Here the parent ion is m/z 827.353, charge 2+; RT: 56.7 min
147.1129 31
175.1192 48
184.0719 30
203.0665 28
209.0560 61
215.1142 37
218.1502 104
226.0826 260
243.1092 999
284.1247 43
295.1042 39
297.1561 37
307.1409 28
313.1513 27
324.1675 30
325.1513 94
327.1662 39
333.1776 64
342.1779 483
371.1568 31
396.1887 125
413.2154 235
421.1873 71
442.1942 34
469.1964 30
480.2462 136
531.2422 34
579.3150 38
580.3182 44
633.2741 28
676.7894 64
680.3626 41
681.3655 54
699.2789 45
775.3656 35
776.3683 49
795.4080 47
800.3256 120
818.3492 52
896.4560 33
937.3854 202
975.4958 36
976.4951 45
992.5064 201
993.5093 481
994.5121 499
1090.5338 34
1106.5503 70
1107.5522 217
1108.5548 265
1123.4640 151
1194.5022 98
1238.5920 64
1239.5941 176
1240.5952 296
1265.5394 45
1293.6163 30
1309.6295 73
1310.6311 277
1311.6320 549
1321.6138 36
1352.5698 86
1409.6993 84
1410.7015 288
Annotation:
175.1192 y1 +R
421.1873 y3 +MD
699.2789 y5 +YD
800.3256 y6 +T
937.3854 y7 +H
469.1964 y7++
1123.4640 y8 +W
1194.5022 y9 +A
1265.5394 y10 +A
633.2741 y10++
1352.5698 y11 +S
676.7894 y11++
203.0665 b2 +DS
531.2422 b6
284.1247 b3-H2O
371.1568 b4-H2O
442.1942 b5-H2O
818.3492 precursor-H2O++
Suggested sequence: DSVSAAWHTYDMDR
How sure: 0.90
Modified residues: none
Elemental formula: C70H100N20O25S
Intensity explained: 15%
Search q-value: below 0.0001
Measured neutral mass: 1652.691 Da
Residues the ladder does not order: D1-S2, Y10-D11, M12-D13

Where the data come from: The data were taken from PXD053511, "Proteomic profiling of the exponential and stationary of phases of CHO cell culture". The sample derives from Cricetulus griseus. Cells treated briefly with cycloheximide, pelleted, RIPA lysis with sonication, semi-automated SP3 tryptic digestion; nano-LC C18 (50 cm PepMap) 140 min gradient, Orbitrap Eclipse positive-mode DDA with HCD, Orbitrap MS2. Experimental condition: strain: CHO-K1GS (non-antibody producing); material: cell pellet; medium: CD FortiCHO with 4 mM L-glutamine; treatment: cycloheximide before harvest; dose: 100 µg/ml for 5 min; time: 96 h (exponential phase). Enzyme used for proteolysis: trypsin. These are HCD spectra acquired on Orbitrap Eclipse.